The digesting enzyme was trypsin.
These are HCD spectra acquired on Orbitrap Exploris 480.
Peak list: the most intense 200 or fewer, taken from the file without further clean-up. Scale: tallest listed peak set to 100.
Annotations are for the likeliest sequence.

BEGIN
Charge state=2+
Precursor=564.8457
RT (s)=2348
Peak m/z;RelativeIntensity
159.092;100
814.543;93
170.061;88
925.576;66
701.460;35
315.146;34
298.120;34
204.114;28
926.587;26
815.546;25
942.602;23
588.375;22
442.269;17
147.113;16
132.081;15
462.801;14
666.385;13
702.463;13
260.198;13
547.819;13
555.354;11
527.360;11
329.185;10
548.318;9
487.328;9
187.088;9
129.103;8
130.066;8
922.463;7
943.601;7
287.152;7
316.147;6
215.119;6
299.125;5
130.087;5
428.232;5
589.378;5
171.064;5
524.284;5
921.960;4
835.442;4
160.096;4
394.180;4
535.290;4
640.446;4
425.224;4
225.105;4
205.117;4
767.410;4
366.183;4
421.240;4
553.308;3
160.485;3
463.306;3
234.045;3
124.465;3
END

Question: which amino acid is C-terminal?
Lysine (K)

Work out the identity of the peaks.
y1 +K	147.113
y2 +I	260.198
y4 +NI	487.328
y5 +T	588.375
y6 +L	701.460
y7 +L	814.543
y8 +Q	942.602
b2 +WQ	315.146
b3 +L	428.232
y1-H2O	129.103
y1-NH3	130.087
y8-NH3	925.576
y8-H2O^2	462.801
b2-NH3	298.120
a2	287.152
int LTN	329.185
int LLTN	442.269
imm W	159.092
imm W iso1	160.096
b2-NH3 iso1	299.125
b2 iso1	316.147
y8-H2O^2 iso1	463.306
y5 iso1	589.378
y6 iso1	702.463
y7 iso1	815.546
y8-NH3 iso1	926.587
y8 iso1	943.601

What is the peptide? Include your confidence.
WQLLTNIIK
Probability: 99%

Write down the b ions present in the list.
b2 and b3.

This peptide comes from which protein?
HD domain-containing protein (SAMN02745219_02159, A0A1M6I0J0, Desulfofundulus thermosubterraneus), residues 147 to 155.

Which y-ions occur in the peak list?
y1, y2, y4, y5, y6, y7 and y8.